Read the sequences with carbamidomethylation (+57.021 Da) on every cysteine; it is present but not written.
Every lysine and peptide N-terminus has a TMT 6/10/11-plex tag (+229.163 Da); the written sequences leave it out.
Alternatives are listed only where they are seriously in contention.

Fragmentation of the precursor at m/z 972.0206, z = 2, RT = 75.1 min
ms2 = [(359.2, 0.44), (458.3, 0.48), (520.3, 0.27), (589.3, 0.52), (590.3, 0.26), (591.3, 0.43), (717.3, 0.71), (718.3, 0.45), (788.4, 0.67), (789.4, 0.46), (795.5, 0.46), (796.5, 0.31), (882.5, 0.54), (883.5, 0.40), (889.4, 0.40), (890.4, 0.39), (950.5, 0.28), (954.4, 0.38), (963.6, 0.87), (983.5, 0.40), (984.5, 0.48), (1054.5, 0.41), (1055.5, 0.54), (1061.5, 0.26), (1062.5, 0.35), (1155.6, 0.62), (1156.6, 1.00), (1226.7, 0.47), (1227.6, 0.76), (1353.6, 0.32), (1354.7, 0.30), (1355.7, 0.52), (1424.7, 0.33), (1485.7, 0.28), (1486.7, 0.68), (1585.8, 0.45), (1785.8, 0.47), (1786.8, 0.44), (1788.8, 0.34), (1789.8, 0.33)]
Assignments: 717.3 b4; 788.4 b5; 1155.6 y10; 882.5 y7; 589.3 b3; 458.3 b2; 1226.7 y11; 795.5 y6; 359.2 b1; 591.3 y4; 1054.5 y9; 889.4 b6; 983.5 y8; 1354.7 y12; 1485.7 y13; 520.3 y3; 1061.5 b8; 590.3 b3 M+1
Top hit: EVMQATATSGFASGK (0.99)
Modified residues: only the fixed ones | Elemental formula: C78[13C]8H141N19[15N]2O27S | Calculated monoisotopic mass: 1942.0236 Da | Precursor error: +1.6 ppm | Share of listed intensity explained: 43% | Cleavages seen: 11 of 14 | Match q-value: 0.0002 | Protein match: Isoform 4 of WW domain-containing adapter protein with coiled-coil (WAC, Q9BTA9-5) | Position in protein: 190-204 | Neutral mass: 1942.027 Da | Residues the ladder does not order: G10-F11, S13-K15

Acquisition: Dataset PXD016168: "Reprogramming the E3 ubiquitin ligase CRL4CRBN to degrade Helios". The analysed material came from Homo sapiens. Recorded for this sample: run type: fraction series; strain: Jurkat; material: cells; health: T-cell acute lymphoblastic leukemia cell line; time: 4 hours; tmt channels: vehicle (DMSO) x3, ALV1 1 µM, ALV2 1 µM; fraction: 5. Proteins were subjected to digestion with trypsin. Peptides were fragmented with CID and the spectra were recorded on Orbitrap Fusion Lumos. Low-resolution MS/MS; allow 0.5 m/z on fragment masses.